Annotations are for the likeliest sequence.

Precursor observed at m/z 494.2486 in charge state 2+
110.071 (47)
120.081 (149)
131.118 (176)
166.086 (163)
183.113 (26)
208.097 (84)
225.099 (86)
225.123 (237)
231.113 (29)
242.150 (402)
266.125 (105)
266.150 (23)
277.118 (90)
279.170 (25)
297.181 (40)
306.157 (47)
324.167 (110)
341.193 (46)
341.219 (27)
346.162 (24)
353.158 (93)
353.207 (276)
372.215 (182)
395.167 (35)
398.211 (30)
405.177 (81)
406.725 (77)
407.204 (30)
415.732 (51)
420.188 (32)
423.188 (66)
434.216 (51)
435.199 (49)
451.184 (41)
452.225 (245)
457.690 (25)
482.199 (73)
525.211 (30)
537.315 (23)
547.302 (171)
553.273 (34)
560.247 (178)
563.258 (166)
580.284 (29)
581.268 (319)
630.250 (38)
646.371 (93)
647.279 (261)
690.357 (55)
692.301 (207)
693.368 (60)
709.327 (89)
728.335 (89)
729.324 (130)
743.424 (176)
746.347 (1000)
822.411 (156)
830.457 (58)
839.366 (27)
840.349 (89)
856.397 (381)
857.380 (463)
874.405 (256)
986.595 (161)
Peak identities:
mz,ion
166.086,y1 +F
423.188,y3 +QE
560.247,y4 +H
647.279,y5 +S
746.347,y6 +V
874.405,y7 +Q
242.150,b2 +IQ
341.219,b3 +V
693.368,b6 +SHQ
822.411,b7 +E
277.118,y2-H2O
405.177,y3-H2O
630.250,y5-NH3
728.335,y6-H2O
729.324,y6-NH3
856.397,y7-H2O
857.380,y7-NH3
225.123,b2-NH3
547.302,b5-H2O
225.099,int(SH)
266.125,int(HQ)
306.157,int(VSH-H2O)
324.167,int(VSH)
353.158,int(SHQ)
395.167,int(HQE)
452.225,int(QVSH)
482.199,int(SHQE)
110.071,imm H
120.081,imm F
First choice: IQVSHQEF [near certain]
Mass error: +0.5 ppm | Matched intensity: 65% | Bond coverage: 7 of 7 | Protein's organism: Homo sapiens | Precursor neutral mass: 986.483 Da | Order taken from the database: none
Likely interfering peptide: ASSPVLRQM, charge 2, m/z 494.77; its peaks: y3 434.216, y5 646.371, y6 743.424, y7 830.457

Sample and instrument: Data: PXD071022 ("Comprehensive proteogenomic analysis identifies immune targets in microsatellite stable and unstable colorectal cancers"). The specimen is from Homo sapiens. The sample: material: primary tumor tissue (colon); clinical group: colorectal adenocarcinoma; extract: HLA class I peptides (W6/32 immunoprecipitation). Sample preparation did not include digestion with a protease. Source instrument: Orbitrap Ascend.